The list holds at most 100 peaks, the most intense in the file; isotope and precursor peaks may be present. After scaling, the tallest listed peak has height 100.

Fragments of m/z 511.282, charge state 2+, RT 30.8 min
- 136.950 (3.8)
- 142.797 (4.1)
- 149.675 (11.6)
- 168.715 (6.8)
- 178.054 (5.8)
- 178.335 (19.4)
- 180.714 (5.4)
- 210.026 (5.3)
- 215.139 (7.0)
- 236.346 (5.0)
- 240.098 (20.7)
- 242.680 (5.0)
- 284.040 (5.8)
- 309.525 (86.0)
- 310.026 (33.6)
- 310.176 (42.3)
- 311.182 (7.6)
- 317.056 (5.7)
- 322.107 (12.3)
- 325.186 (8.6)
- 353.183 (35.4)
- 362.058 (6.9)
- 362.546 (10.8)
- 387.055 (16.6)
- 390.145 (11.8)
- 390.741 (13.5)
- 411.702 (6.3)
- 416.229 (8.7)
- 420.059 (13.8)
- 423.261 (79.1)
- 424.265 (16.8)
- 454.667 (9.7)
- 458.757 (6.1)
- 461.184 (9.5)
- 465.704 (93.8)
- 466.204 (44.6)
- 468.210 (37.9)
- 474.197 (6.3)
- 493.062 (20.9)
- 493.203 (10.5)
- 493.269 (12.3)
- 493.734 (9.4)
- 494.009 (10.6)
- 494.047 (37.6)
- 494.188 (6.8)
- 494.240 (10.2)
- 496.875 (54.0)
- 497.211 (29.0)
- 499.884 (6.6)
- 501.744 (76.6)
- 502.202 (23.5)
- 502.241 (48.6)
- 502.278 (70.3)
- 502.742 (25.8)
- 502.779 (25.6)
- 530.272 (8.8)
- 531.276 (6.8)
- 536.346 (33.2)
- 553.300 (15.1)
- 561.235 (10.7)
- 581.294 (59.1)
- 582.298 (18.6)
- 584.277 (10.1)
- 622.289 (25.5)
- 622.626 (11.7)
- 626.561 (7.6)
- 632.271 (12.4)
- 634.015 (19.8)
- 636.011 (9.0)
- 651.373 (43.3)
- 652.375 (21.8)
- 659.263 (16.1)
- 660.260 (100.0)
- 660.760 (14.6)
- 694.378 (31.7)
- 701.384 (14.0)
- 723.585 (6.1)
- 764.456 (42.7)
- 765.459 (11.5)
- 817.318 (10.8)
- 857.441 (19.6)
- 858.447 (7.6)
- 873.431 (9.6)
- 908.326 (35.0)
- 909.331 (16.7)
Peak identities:
240.098,b2-H2O
310.176,y2
311.182,y2 13C
353.183,b3-H2O
423.261,y3
424.265,y3 13C
468.210,b4-H2O
502.278,prec-H2O++
502.779,prec-H2O++ 13C
536.346,y4
581.294,b5-H2O
582.298,b5-H2O 13C
651.373,y5
652.375,y5 13C
694.378,b6-H2O
764.456,y6
765.459,y6 13C
857.441,b7-H2O
858.447,b7-H2O 13C
First choice: EQLDLLYK
Confidence in the match: 99%
Calculated monoisotopic mass: 1020.5492 Da
Matched intensity: 34%
Neutral mass: 1020.549 Da
Order not fixed by the main ion series: E1-Q2, Y7-K8

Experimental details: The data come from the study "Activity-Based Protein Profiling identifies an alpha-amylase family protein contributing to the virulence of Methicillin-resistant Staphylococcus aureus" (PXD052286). In terms of species, the sample is from Staphylococcus aureus. Conditions of this sample: strain: USA300 JE2; material: cells; medium: tryptic soy agar with 100 mM MgCl2; time: 24 h growth; extract: streptavidin enrichment of probe-labelled proteins. Proteins were proteolysed with trypsin. Instrument: LTQ Orbitrap; fragmentation: CID.